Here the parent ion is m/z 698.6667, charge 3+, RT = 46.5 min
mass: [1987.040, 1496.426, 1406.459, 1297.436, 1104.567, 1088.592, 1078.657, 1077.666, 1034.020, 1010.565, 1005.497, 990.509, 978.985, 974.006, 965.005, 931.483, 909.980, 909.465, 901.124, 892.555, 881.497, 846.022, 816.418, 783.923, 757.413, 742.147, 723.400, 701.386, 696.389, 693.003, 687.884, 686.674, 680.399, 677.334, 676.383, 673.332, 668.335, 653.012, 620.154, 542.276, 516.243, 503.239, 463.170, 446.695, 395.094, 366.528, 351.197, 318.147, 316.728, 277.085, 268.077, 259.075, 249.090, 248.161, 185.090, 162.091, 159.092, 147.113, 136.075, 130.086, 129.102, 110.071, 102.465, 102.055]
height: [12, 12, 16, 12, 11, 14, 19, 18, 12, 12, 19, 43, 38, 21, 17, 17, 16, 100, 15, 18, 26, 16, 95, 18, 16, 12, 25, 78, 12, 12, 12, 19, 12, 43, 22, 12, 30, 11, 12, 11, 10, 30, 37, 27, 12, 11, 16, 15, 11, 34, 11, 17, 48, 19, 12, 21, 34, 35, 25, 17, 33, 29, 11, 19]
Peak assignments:
  147.113 y1 +K
  248.161 y2 +T
  701.386 y6
  351.197 y6++
  816.418 y7 +D
  909.465 y15++
  277.085 b2 +M[+15.9949]E
  463.170 b3 +W
  446.695 b6++ +WSR
  503.239 b7++ +L
  129.102 y1-H2O
  130.086 y1-NH3
  259.075 b2-H2O
  249.090 a2
  693.003 p-NH3+++
  102.055 E immonium
  159.092 W immonium
Sequence: M[+15.9949]EWWSRLVSSDPEINTK
Match confidence: 99%
Mods: oxidation on M1
Chemical formula: C92H140N24O30S
Matched intensity: 44%
Cleavages seen: 8 of 16
From protein: Nuclear migration protein nudC (NUDC, Q9Y266)
Precursor neutral mass: 2092.978 Da

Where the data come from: This one is from Homo sapiens. The protein sample was treated with trypsin for digestion. Fragmentation was carried out by HCD.